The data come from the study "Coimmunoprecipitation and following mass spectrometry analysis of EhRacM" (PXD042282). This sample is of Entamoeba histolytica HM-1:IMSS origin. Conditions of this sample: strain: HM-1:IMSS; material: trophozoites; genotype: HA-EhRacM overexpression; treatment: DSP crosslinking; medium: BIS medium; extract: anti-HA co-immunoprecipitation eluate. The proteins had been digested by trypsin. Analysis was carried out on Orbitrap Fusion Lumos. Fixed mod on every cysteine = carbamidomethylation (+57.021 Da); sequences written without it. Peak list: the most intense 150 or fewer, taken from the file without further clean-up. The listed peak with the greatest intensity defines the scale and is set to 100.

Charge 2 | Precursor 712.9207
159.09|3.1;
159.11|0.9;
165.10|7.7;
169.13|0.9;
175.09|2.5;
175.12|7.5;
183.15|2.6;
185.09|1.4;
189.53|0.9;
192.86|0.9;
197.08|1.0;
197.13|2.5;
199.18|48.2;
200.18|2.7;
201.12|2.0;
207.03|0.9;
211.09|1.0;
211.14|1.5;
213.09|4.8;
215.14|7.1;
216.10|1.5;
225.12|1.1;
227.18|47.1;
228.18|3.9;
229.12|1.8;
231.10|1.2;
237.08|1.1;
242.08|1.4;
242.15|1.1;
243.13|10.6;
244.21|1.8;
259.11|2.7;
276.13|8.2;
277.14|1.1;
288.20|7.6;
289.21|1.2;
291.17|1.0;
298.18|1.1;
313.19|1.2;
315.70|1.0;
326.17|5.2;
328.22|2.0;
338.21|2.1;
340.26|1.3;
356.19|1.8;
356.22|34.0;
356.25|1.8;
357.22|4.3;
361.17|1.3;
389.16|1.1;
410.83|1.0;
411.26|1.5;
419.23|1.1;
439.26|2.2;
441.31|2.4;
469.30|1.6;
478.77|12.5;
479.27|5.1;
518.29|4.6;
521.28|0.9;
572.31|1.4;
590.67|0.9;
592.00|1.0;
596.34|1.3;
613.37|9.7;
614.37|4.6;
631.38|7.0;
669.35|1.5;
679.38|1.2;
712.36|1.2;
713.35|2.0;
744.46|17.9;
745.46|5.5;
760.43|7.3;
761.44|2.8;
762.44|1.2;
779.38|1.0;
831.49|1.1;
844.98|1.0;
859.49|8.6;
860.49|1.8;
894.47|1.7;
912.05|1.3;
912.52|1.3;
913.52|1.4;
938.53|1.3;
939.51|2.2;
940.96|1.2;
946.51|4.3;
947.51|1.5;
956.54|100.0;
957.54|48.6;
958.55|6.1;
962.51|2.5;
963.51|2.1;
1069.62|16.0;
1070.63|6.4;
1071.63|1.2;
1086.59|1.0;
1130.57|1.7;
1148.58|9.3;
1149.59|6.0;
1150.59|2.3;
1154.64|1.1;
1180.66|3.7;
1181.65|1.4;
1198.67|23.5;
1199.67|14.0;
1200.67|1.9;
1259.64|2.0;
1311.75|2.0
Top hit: LLELPDILTELR, probability 99%
Modified residues: none; Theoretical neutral mass: 1423.8286 Da; Intensity explained: 81%; Cleavages seen: 10 of 11; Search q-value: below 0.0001; From protein: Uncharacterized protein (EHI_051830, C4LY77); Location: 28-39; Species: Entamoeba histolytica; Neutral mass: 1423.827 Da
Assignments: 175.12 is y1, 183.15 is int. LP-CO, 185.09 is int. PD-CO, 197.13 is int. LT-H2O, 199.18 is a2, 200.18 is a2 13C, 201.12 is int. DI-CO, 211.14 is int. LP, 213.09 is int. PD, 215.14 is int. LT, 225.12 is int. LE-H2O, 227.18 is b2, 228.18 is b2 13C, 229.12 is int. DI, 231.10 is int. TE, 243.13 is int. LE, 288.20 is y2, 289.21 is y2 13C, 326.17 is int. LPD, 328.22 is a3, 338.21 is b3-H2O, 356.22 is b3, 357.22 is b3 13C, 439.26 is int. LPDI, 441.31 is a4, 469.30 is b4, 478.77 is y8²⁺, 479.27 is y8²⁺ 13C, 518.29 is y4, 613.37 is y5-H2O, 614.37 is y5-H2O 13C, 631.38 is y5, 669.35 is int. PDILTE, 744.46 is y6, 745.46 is y6 13C, 859.49 is y7, 860.49 is y7 13C, 938.53 is y8-H2O, 939.51 is y8-NH3, 956.54 is y8, 957.54 is y8 13C, 958.55 is y8 13C2, 1069.62 is y9, 1070.63 is y9 13C, 1071.63 is y9 13C2, 1180.66 is y10-H2O, 1181.65 is y10-H2O 13C, 1198.67 is y10, 1199.67 is y10 13C, 1200.67 is y10 13C2, 1311.75 is y11